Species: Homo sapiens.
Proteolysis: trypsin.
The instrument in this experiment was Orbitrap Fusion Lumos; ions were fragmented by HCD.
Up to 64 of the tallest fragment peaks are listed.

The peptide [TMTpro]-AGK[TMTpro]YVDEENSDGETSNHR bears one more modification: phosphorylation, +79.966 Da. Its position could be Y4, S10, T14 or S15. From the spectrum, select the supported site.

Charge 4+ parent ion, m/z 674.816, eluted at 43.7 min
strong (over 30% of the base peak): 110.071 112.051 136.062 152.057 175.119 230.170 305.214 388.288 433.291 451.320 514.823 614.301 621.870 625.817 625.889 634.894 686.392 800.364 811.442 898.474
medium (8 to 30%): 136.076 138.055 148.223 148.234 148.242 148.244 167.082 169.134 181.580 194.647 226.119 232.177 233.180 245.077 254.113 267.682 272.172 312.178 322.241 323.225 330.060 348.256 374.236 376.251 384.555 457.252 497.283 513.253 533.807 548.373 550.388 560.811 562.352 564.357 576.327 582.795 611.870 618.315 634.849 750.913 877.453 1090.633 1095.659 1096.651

Site = S10; peptide = [TMTpro]-AGK[TMTpro]YVDEENS[Phospho]DGETSNHR. y5 at 614.301 and y7 at 800.364: consistent with S10, not with T14. A modification at S10 accounts for y4 at 513.253, y5 at 614.301 and y7 at 800.364, whereas one at S15 does not. The modification must be on S10, not on Y4, to fit b4²⁺ at 514.823, b6²⁺ at 621.870 and b7²⁺ at 686.392.

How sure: very strong
Fragment ions: [(110.071, "imm. H"), (136.076, "imm. Y"), (175.119, "y1"), (305.214, "tag ion"), (312.178, "y2"), (348.256, "a1"), (376.251, "b1"), (433.291, "b3²⁺"), (513.253, "y4"), (514.823, "b4²⁺"), (564.357, "b5²⁺"), (614.301, "y5"), (621.870, "b6²⁺"), (686.392, "b7²⁺"), (750.913, "b8²⁺"), (800.364, "y7")]